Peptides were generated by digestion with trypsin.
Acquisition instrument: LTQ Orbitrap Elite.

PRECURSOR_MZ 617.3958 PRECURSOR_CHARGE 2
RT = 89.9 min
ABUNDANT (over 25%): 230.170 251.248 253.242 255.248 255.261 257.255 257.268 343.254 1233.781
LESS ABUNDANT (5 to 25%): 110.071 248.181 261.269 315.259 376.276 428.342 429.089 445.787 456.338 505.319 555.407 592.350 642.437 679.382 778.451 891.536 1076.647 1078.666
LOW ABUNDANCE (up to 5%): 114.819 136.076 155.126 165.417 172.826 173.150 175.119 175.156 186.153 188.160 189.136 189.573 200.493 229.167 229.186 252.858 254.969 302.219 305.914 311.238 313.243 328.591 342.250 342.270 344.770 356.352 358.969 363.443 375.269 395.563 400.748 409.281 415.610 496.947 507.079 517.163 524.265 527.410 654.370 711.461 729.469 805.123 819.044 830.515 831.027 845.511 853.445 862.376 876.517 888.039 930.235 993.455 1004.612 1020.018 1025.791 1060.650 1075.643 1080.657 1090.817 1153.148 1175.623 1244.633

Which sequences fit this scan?
[TMT6plex]-LIVSSEK[TMT6plex] - secure

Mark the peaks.
376.276 (y1), 505.319 (y2), 592.350 (y3), 679.382 (y4), 778.451 (y5), 891.536 (y6), 343.254 (b1), 456.338 (b2), 555.407 (b3), 642.437 (b4), 729.469 (b5), 711.461 (b5-H2O), 315.259 (a1), 428.342 (a2), 527.410 (a3), 1233.781 (p), 230.170 (whole tag)

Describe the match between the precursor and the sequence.
The theoretical m/z is 617.3946, which gives an error of +2.0 ppm.